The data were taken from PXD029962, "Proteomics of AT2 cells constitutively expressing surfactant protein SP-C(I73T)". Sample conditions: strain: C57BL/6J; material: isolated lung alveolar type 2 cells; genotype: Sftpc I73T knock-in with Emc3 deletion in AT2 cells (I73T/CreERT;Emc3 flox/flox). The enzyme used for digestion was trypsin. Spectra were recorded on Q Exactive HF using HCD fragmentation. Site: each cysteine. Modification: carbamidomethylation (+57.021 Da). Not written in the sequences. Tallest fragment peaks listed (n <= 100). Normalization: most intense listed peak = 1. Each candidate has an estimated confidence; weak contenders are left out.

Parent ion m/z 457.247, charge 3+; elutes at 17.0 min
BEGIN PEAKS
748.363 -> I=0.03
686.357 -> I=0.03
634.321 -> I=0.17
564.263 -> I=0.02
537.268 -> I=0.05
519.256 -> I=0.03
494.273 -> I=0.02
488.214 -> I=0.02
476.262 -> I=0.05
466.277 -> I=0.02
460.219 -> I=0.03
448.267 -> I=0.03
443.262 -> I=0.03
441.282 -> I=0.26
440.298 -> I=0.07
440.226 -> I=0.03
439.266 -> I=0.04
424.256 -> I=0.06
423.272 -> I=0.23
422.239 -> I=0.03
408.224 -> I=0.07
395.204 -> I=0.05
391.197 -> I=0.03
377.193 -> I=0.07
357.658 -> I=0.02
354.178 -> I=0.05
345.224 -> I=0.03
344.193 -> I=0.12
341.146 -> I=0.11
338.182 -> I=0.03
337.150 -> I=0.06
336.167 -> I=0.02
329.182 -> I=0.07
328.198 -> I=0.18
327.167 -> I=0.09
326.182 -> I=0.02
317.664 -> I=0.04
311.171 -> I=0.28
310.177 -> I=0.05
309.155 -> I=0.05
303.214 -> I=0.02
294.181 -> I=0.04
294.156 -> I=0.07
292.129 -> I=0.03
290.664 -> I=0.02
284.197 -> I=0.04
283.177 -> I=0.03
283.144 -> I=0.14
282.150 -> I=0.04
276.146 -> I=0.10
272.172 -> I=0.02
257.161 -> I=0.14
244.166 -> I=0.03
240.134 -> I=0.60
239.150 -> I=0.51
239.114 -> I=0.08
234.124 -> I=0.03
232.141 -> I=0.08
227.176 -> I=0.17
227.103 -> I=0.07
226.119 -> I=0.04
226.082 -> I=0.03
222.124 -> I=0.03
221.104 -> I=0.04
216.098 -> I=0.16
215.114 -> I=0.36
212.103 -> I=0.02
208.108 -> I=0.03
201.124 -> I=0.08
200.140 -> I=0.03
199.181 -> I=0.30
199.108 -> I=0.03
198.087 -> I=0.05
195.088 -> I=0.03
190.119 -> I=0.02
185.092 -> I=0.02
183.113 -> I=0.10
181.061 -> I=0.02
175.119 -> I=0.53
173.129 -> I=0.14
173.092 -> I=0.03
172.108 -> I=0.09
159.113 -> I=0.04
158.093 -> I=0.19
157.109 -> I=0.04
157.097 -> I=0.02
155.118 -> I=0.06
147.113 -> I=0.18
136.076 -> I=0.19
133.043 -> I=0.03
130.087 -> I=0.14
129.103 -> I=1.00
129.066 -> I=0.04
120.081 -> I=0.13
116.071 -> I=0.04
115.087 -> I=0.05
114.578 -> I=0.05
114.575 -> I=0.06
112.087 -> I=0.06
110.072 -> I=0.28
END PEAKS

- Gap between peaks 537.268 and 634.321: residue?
  The gap equals 97.053 and corresponds to proline (P), which has a residue mass of 97.053.

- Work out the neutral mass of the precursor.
  1368.719 Da, which is the difference m/z − 1.00728 multiplied by 3.

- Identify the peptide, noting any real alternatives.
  {"GVHTVKNPENFK": "99%"}

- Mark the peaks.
  y1 (147.113), y2 (294.181), y3 (408.224), y4 (537.268), y5 (634.321), y5 2+ (317.664), y6 (748.363), b2 (157.097), b3 (294.156), b4 (395.204), b5 (494.273), y1-NH3 (130.087), y3-NH3 (391.197), y4-H2O (519.256), b3-H2O (276.146), b4-H2O (377.193), b5-H2O (476.262), a2 (129.103), a5 (466.277), int(VHT) (338.182), int(NPE) (341.146), int(VKNP) (439.266), int(TVKN) (443.262), int(PENF) (488.214), imm. H (110.072), imm. F (120.081)

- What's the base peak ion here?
  The peak at m/z 129.103 is the ion a2, which here means the first 2 residues (GV), charge 1+, minus CO.

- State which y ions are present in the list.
  y1, y2, y3, y4, y5 and y6.